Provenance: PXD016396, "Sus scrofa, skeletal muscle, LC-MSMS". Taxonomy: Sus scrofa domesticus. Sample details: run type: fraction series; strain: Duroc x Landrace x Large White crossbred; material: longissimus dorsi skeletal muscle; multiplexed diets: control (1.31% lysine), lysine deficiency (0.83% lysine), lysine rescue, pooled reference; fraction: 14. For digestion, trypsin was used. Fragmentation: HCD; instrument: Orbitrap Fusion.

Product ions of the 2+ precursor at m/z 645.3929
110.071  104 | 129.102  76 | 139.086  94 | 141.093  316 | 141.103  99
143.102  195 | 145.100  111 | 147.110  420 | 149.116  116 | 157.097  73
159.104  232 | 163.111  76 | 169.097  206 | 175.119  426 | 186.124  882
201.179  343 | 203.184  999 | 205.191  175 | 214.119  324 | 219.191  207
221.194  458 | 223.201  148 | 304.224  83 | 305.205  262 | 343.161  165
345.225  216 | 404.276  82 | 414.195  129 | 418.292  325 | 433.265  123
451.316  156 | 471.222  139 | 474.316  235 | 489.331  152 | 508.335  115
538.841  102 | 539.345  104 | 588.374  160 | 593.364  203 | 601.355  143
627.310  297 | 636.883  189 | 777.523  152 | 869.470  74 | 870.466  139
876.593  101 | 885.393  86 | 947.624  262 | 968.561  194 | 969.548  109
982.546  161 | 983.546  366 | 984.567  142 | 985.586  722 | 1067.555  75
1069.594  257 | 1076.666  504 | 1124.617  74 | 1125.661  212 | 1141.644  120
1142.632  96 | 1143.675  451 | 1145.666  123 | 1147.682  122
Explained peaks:
175.12,y1 +R
345.23,y3 +GL
777.52,y4 +K[+304.2054]
876.59,y5 +V
947.62,y6 +A
474.32,y6^2
1076.67,y7 +E
538.84,y7^2
588.37,y8^2 +V
214.12,b2 +NV
343.16,b3 +E
414.20,b4 +A
984.57,b7-H2O
186.12,a2
636.88,prec-NH3^2
539.35,y7^2+i
Putative peptide: NVEAVK[+304.2054]GLR, 99%
PTMs: an iTRAQ 8-plex tag on K6; Formula: C49[13C]7H100N17[15N]O16; Precursor error: -4.4 ppm; Neutral mass: 1288.771 Da; Order not shown by the fragments: G7-L8